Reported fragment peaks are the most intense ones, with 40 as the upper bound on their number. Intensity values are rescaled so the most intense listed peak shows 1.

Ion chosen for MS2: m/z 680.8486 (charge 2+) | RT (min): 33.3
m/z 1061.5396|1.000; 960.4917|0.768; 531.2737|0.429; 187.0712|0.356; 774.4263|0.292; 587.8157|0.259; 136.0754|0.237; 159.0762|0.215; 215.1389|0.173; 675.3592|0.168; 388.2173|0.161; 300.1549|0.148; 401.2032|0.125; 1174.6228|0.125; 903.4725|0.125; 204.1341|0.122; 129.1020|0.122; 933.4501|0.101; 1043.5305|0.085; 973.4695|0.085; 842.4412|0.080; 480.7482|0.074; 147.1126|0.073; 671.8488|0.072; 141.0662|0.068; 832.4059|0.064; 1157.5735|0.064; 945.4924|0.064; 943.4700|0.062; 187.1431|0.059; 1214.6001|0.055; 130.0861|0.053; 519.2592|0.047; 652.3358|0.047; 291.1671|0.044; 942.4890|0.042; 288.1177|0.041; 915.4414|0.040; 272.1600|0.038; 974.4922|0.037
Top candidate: GEITGEVRMPSGK
Conf.: about even, 50%
Alternative assignments: GELTGEVRMPSGK [about even, 50%]
Peaks accounted for for the first candidate: {"y1-H2O": 129.1020, "y1-NH3": 130.0861, "y1": 147.1126, "a2": 159.0762, "b2": 187.0712, "int. IT-CO": 187.1431, "y2": 204.1341, "int. IT": 215.1389, "a3": 272.1600, "int. TGE": 288.1177, "y3": 291.1671, "b3": 300.1549, "y4": 388.2173, "b4": 401.2032, "y9(2+)": 480.7482, "y5": 519.2592, "y10(2+)": 531.2737, "y11(2+)": 587.8157, "y12(2+)": 652.3358, "p-H2O(2+)": 671.8488, "y6": 675.3592, "y7": 774.4263, "b8": 842.4412, "y8": 903.4725, "y9-H2O": 942.4890, "y9-NH3": 943.4700, "y9": 960.4917, "b9": 973.4695, "y10-H2O": 1043.5305, "y10": 1061.5396, "y11": 1174.6228}

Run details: Source species: Homo sapiens. Sample conditions: material: L-PRF conditioned medium; extract: conditioned medium, 3 kDa ultrafiltration. Peptides were produced with trypsin as the protease. Spectra were acquired by HCD fragmentation; the instrument was LTQ Orbitrap Elite.